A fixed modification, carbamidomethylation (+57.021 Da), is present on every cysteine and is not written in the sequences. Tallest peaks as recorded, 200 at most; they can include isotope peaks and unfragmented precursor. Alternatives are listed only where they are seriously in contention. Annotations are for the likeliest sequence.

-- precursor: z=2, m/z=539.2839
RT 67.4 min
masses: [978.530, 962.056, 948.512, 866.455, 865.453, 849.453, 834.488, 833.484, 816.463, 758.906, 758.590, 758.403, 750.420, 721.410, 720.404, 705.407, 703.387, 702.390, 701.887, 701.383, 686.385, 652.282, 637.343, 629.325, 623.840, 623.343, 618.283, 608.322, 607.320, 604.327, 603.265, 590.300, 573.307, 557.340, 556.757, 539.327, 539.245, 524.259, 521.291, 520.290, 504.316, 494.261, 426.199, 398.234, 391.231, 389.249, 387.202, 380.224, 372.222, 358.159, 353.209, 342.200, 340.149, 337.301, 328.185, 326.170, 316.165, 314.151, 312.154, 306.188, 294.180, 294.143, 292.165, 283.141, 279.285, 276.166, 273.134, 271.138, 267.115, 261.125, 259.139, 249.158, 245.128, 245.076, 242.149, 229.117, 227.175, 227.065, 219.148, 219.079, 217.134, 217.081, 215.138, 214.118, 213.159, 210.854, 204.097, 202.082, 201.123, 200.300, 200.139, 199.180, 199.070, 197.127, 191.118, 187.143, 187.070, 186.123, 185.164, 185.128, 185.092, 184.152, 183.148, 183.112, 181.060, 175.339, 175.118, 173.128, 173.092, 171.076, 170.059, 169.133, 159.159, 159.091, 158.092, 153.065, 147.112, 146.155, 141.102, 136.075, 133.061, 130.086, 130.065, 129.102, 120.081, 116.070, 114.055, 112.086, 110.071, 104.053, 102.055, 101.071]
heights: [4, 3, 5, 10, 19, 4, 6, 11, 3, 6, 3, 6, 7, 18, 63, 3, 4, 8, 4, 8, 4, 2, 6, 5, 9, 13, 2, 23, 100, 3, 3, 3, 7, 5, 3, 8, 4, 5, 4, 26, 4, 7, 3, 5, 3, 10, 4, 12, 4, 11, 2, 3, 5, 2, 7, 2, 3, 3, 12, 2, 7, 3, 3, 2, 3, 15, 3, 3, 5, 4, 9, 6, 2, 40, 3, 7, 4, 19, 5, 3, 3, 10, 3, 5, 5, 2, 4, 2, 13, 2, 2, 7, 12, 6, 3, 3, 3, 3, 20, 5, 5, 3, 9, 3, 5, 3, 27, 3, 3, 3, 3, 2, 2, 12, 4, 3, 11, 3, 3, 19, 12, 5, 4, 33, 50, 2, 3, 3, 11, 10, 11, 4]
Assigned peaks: y1 +R (175.118) | y2 +T (276.166) | y3 +I (389.249) | y4 +M (520.290) | y5 +S (607.320) | y6 +L (720.404) | y7 +I (833.484) | y8 +D (948.512) | b2 +ED (245.076) | b3 +I (358.159) | y1-NH3 (158.092) | y2-NH3 (259.139) | y3-NH3 (372.222) | y5-NH3 (590.300) | y6-H2O (702.390) | y7-NH3 (816.463) | b2-H2O (227.065) | b3-H2O (340.149) | a1 (102.055) | a2 (217.081) | internal LS-CO (173.128) | internal LS-H2O (183.112) | internal IT-CO (187.143) | internal IT-H2O (197.127) | internal IL-CO (199.180) | internal LS (201.123) | internal IT (215.138) | internal SM (219.079) | internal IL (227.175) | internal DI (229.117) | internal DIL (342.200) | Imm-M (104.053) | Imm-R-NH3 (112.086) | y4+i (521.291) | y5+i (608.322) | y6-H2O+i (703.387) | y6+i (721.410) | y7+i (834.488)
Top hit: EDILSMITR [75%] / EDLLSMLTR [25%]
Neutral mass: 1076.553 Da
Likely co-fragmented peptide: VIDLIYWR (2+), giving b2 (213.159) | b3 (328.185) | y3 (524.259) | y4 (637.343) | y6 (865.453) | y7 (978.530)

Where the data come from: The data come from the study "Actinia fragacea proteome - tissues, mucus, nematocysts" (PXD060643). Organism: Actinia fragacea. The digestion used trypsin. Acquired on Q Exactive HF.